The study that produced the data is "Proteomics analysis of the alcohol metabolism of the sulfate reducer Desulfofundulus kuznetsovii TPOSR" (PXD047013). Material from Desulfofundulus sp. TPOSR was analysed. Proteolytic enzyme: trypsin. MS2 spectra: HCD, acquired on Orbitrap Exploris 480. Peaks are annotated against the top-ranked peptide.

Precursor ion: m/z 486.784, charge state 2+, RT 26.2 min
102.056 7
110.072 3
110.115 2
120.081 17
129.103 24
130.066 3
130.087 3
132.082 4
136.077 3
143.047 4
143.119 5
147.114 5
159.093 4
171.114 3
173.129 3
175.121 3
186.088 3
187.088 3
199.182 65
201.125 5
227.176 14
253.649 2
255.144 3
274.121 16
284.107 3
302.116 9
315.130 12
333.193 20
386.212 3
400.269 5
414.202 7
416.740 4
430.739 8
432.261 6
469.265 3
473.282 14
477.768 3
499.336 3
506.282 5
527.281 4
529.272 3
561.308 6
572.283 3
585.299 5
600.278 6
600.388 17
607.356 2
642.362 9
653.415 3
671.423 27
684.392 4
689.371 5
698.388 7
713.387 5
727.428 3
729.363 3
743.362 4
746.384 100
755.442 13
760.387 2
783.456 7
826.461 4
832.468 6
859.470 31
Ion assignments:
- 102.056: imm(E)
- 129.103: y1-H2O
- 130.087: y1-NH3
- 143.119: int LG-CO
- 147.114: y1
- 159.093: imm(W)
- 171.114: int LG
- 186.088: int GQ
- 199.182: a2
- 227.176: b2
- 315.130: int GQE
- 333.193: y2
- 414.202: int GQEV
- 432.261: y3
- 477.768: prec-H2O(2+)
- 561.308: y4
- 689.371: y5
- 729.363: y6-NH3
- 746.384: y6
- 826.461: b7
- 859.470: y7
Potential peptides:
- ILGQEVWK (tentative, 50%)
- LLGQEVWK (tentative, 50%)
These differ only by I and L, which have the same mass.